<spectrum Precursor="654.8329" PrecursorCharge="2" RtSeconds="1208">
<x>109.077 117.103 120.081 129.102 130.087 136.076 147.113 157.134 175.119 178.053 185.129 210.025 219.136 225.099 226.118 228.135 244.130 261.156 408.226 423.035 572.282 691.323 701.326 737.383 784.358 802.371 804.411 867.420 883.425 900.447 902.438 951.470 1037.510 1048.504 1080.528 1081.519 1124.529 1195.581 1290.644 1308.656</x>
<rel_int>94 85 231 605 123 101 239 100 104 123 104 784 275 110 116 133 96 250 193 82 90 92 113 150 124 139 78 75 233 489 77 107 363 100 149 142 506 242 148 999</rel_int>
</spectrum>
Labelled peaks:
147.113 → y1 +K
261.156 → y2 +N
408.226 → y3 +F
737.383 → y6 +ETV
900.447 → y7 +Y
1037.510 → y8 +H
1124.529 → y9 +S
1195.581 → y10 +A
185.129 → b2 +LA
572.282 → b5 +SHY
701.326 → b6 +E
802.371 → b7 +T
1048.504 → b9 +VF
129.102 → y1-H2O
130.087 → y1-NH3
244.130 → y2-NH3
784.358 → b7-H2O
883.425 → b8-H2O
157.134 → a2
1308.656 → prec
225.099 → int. SH
120.081 → imm F
136.076 → imm Y
Proposed sequence: LASHYETVFNK 99%
Elemental formula: C60H89N15O18
Explained intensity: 68%
Bonds covered: 10 of 10
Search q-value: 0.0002
Species: Acanthamoeba castellanii
Residues whose order the peaks leave open: none

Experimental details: Material from Acanthamoeba castellanii str. Neff was analysed. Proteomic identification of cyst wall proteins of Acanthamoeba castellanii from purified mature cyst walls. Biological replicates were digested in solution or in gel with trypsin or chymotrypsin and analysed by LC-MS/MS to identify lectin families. Sample conditions: strain: Neff; material: purified mature cyst walls. The protease here was trypsin.